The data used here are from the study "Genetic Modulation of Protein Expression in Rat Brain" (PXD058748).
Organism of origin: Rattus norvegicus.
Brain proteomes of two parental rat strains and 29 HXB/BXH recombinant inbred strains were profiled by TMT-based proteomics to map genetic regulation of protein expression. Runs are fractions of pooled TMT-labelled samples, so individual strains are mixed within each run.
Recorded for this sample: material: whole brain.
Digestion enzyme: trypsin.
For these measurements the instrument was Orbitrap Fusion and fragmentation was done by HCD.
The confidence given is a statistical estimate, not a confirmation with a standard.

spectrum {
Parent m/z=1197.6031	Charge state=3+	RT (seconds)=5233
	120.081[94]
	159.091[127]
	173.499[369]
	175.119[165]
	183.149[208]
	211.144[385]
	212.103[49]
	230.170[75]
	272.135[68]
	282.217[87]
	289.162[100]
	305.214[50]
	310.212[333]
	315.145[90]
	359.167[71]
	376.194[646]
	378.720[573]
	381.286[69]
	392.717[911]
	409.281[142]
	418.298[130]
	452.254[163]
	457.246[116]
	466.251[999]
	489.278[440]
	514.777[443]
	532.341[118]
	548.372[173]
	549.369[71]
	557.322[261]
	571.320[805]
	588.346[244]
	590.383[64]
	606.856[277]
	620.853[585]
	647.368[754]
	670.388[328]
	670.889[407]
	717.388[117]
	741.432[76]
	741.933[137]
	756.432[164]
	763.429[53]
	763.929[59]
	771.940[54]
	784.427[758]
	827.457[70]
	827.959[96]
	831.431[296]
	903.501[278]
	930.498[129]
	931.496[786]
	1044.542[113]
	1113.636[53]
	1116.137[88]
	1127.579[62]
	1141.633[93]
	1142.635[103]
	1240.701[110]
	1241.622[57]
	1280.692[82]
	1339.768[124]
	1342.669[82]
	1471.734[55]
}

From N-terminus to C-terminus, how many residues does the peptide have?
29 amino acid residues.

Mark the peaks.
b_5²⁺ 466.25; b_4²⁺ 392.72; b_7²⁺ 571.32; b_5 931.50; b_4 784.43; b_3 647.37; y_3 376.19; b_8²⁺ 620.85; b_6²⁺ 514.78; y_4 489.28; b_9²⁺ isotope 670.89; internal-PL 211.14; internal-PLV 310.21; b_9²⁺ 670.39; y_7 831.43; a_5 903.50; y_5 588.35; internal-PL-CO 183.15; y_1 175.12; a_4 756.43; internal-PLVV 409.28; b_1 418.30; y_8 930.50; imm W 159.09; b_9 1339.77; b_2 532.34; y_6 717.39; b_5-H2O²⁺ 457.25; y_9 1044.54; b_8 1240.70; b_7 isotope 1142.64; y_2 289.16; b_11²⁺ isotope 827.96; imm F 120.08; b_7 1141.63; internal-WQ 315.15; y_12-CH4SO 1342.67; y_3-NH3 359.17; b_11²⁺ 827.46; y_2-NH3 272.14; y_10-CH4SO 1127.58; b_10²⁺ isotope 763.93; y_11-CH4SO 1241.62; b_10²⁺ 763.43; a_7 1113.64; intact tag 305.21

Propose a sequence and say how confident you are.
  [+304.2071]-LNDHFPLVVWQTGSGTQTNM[+15.9949]NVNEVISNR, 99%

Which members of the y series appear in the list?
y1, y2, y3, y4, y5, y6, y7, y8 and y9.

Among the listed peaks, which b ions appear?
b1, b2, b3, b4, b5, b6, b7, b8, b9, b10 and b11.

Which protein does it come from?
Fumarate hydratase, mitochondrial (Fh, P14408), residues 129 to 157.